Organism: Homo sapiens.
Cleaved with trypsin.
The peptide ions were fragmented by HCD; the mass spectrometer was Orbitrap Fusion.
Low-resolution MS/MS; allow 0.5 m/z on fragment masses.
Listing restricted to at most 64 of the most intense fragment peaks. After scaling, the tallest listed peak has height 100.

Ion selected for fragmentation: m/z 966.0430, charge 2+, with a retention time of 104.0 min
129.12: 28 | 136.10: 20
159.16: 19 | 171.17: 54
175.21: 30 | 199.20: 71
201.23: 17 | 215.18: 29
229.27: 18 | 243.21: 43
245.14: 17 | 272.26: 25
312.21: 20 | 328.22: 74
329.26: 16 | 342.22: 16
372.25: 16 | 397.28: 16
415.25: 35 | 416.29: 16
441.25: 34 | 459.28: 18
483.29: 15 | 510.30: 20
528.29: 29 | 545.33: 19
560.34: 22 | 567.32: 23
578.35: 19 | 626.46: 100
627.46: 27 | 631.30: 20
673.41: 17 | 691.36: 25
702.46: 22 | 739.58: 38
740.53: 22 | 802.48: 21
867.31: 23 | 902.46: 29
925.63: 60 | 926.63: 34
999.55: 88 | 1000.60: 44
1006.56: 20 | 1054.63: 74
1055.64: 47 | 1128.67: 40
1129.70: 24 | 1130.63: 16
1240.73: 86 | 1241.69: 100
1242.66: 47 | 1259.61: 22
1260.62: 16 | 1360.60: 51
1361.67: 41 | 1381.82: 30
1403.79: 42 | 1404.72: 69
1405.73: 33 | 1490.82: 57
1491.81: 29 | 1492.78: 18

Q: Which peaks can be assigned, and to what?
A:
  136.10 imm Y
  159.16 imm W
  171.17 a2
  175.21 y1
  199.20 b2
  328.22 b3
  416.29 y3
  441.25 b4
  510.30 b5-H2O
  528.29 b5
  626.46 y5
  627.46 y5 M+1
  673.41 b6-H2O
  691.36 b6
  702.46 y10 2+
  739.58 y6
  740.53 y6 M+1
  802.48 y12 2+
  867.31 y13 2+
  925.63 y7
  926.63 y7 M+1
  1006.56 b8
  1054.63 y8
  1055.64 y8 M+1
  1240.73 y9
  1403.79 y10
  1490.82 y11
  1491.81 y11 M+1

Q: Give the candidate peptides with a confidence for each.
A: VVELSYWEWLPLLKR, 99%

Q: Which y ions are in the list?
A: y1, y3, y5, y6, y7, y8, y9, y10, y11, y12 and y13.

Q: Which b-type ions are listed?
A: b2, b3, b4, b5, b6 and b8.